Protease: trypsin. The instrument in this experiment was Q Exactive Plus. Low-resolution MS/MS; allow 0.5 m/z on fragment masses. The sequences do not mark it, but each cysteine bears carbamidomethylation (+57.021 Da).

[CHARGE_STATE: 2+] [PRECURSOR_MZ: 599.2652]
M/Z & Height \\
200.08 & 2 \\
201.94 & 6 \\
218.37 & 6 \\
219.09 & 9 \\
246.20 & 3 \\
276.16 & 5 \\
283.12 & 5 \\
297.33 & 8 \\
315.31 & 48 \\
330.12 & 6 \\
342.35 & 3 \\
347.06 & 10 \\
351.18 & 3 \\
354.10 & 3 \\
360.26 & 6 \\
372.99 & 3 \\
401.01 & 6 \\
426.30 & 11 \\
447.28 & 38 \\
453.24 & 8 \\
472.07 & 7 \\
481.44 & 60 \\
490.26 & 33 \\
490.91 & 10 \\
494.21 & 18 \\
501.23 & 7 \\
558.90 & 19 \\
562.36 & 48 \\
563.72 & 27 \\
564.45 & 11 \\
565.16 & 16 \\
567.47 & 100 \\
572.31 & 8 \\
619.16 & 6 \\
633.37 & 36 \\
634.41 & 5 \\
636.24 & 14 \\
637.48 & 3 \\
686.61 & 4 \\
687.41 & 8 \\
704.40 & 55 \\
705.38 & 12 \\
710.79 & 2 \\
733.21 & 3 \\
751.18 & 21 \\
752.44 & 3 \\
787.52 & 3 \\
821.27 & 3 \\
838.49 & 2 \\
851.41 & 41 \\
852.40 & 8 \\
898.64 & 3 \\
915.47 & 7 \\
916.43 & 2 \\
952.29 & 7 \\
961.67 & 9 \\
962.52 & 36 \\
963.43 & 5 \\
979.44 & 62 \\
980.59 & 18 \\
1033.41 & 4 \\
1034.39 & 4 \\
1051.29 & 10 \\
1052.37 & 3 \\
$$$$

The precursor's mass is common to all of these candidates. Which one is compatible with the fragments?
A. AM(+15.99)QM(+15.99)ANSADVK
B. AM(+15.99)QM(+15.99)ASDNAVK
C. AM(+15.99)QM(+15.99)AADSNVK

Which one? C, AM(+15.99)QM(+15.99)AADSNVK. Looking at matched b and y ions, we get 14 for A, 14 for B and 20 for C.

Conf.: firm, 99%
Annotation: 219.09 -> b2 | 246.20 -> y2 | 330.12 -> b3-NH3 | 347.06 -> b3 | 360.26 -> y3 | 426.30 -> y8²⁺ | 447.28 -> y4 | 490.26 -> y9²⁺ | 494.21 -> b4 | 562.36 -> y5 | 563.72 -> y10²⁺ | 565.16 -> b5 | 619.16 -> b6-NH3 | 633.37 -> y6 | 634.41 -> y6 M+1 | 636.24 -> b6 | 687.41 -> y7-NH3 | 704.40 -> y7 | 705.38 -> y7 M+1 | 733.21 -> b7-H2O | 751.18 -> b7 | 821.27 -> b8-NH3 | 851.41 -> y8 | 852.40 -> y8 M+1 | 952.29 -> b9 | 979.44 -> y9 | 980.59 -> y9 M+1 | 1033.41 -> b10-H2O | 1034.39 -> b10-NH3 | 1051.29 -> b10 | 1052.37 -> b10 M+1